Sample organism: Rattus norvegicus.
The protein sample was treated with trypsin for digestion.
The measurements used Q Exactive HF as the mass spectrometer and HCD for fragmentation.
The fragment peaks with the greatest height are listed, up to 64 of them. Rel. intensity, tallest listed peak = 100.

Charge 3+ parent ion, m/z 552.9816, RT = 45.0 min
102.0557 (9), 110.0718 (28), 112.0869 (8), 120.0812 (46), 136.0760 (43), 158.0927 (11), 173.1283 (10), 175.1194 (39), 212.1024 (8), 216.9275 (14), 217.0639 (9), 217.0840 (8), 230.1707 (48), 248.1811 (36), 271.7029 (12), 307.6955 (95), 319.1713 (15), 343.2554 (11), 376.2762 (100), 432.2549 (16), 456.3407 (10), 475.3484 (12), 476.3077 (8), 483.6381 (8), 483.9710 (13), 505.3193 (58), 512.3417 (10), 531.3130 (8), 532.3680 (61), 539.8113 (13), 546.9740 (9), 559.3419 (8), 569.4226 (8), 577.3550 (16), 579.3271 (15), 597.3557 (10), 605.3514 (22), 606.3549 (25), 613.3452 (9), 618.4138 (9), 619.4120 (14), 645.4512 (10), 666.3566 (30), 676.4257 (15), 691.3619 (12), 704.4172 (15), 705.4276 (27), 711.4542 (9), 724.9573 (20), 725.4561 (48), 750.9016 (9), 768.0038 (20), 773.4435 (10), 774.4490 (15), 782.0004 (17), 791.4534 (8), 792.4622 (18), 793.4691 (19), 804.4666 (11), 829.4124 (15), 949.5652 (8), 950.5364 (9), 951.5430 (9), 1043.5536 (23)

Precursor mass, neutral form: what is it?
The expression (m/z − 1.00728) × 3 evaluates to 1655.923 Da.

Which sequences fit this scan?
(tmt)-RLDLTYSFLGSR
P(correct): 0.99

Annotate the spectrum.
112.0869 R-NH3 immonium, 120.0812 F immonium, 136.0760 Y immonium, 158.0927 y1-NH3, 175.1194 y1, 230.1707 intact tag, 307.6955 b3++, 319.1713 y3, 432.2549 y4, 539.8113 b7++, 546.9740 precursor-H2O+++, 579.3271 y5, 597.3557 b3-NH3, 613.3452 b8++, 666.3566 y6, 829.4124 y7, 1043.5536 y9
Probably co-isolated: (tmt)-VFEVSASSLEK(tmt)/3 at m/z 551.99, with 376.2762 y1, 476.3077 b2, 505.3193 y2, 605.3514 b3, 704.4172 b4, 791.4534 b5, 792.4622 y5, 950.5364 y7